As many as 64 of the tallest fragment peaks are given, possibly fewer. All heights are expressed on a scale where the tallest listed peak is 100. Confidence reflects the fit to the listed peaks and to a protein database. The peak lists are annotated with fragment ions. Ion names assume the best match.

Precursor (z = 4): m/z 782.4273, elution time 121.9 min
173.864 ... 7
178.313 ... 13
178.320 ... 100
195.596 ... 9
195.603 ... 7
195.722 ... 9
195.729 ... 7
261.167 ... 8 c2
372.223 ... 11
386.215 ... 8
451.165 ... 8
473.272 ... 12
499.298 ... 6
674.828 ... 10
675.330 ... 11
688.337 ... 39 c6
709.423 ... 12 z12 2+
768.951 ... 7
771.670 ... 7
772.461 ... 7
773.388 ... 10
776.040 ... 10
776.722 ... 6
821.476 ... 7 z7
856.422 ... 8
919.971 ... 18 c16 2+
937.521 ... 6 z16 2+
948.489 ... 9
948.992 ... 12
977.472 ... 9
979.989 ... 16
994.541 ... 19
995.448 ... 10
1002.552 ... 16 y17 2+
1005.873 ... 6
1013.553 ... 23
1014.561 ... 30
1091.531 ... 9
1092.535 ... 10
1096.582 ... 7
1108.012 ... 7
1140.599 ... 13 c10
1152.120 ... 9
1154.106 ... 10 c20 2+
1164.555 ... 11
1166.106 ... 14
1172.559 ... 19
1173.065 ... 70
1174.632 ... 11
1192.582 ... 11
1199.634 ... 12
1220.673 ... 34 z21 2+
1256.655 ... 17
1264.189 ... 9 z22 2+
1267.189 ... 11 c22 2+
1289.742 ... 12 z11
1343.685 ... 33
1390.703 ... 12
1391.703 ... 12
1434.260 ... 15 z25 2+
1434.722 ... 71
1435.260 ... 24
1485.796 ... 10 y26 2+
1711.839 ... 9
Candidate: RSEPNSLLPENLNDNKIINQLIDLHAR
Reliability: strong, 90%
Molecular formula: C134H224N42O44; Precursor mass error: +7.0 ppm; Explained intensity: 22%; Bond coverage: 10 of 26; Precursor neutral mass: 3125.680 Da
Likely also present: FGSGWAWLSVTPQK, 2+, precursor 782.40. Ions: 372.223 -> y3, 473.272 -> y4, 772.461 -> y7, 1091.531 -> b10, 1192.582 -> b11

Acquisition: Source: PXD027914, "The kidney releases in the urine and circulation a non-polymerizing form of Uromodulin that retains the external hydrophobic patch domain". Sample conditions: organism: Homo sapiens; method: Orbitrap Fusion Lumos, trypsin digest, EThcD. Digest: trypsin. Fragmentation by EThcD.